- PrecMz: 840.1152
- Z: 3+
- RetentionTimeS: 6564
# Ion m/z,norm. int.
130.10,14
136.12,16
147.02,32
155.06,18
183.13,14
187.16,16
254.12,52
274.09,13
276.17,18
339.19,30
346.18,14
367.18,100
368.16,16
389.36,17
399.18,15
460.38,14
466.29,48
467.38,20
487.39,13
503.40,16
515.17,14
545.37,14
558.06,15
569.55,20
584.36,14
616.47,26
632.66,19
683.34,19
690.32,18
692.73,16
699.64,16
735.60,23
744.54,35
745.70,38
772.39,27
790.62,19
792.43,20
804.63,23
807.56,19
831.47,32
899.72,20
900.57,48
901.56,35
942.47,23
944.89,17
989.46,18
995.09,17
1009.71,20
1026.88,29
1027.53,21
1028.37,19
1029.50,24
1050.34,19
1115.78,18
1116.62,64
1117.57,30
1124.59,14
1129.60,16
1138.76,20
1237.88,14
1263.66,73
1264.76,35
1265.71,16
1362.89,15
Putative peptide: [+26.0157]-AGVLVGTGM[+15.9949]GGLTVFSEGVQNLIEK, probability 85%
Mods: an acetaldehyde adduct on the N-terminus and oxidation on M9
Bond coverage: 15 of 24
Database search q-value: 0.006
Observed mass: 2517.324 Da
Fragment annotation: 130.10 -> y1-NH3, 147.02 -> y1, 155.06 -> b2, 254.12 -> b3, 276.17 -> y2, 339.19 -> a4, 367.18 -> b4, 368.16 -> b4 iso1, 389.36 -> y3, 466.29 -> b5, 467.38 -> b5 iso1, 616.47 -> y5, 744.54 -> y6, 745.70 -> b16 2+, 900.57 -> y8, 901.56 -> y8 iso1, 942.47 -> b11, 1026.88 -> y20 2+, 1029.50 -> y9, 1116.62 -> y10, 1117.57 -> y10 iso1, 1263.66 -> y11, 1264.76 -> y11 iso1, 1362.89 -> y12

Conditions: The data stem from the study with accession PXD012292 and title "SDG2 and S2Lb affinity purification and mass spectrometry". The sample was obtained from Arabidopsis thaliana. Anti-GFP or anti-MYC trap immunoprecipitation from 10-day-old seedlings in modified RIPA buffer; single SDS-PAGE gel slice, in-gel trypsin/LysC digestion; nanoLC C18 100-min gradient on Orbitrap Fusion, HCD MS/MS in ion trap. Recorded for this sample: material: seedlings; time: 10 days old. For digestion, trypsin was used. The instrument used was Orbitrap Fusion. Low-resolution MS/MS; allow 0.5 m/z on fragment masses.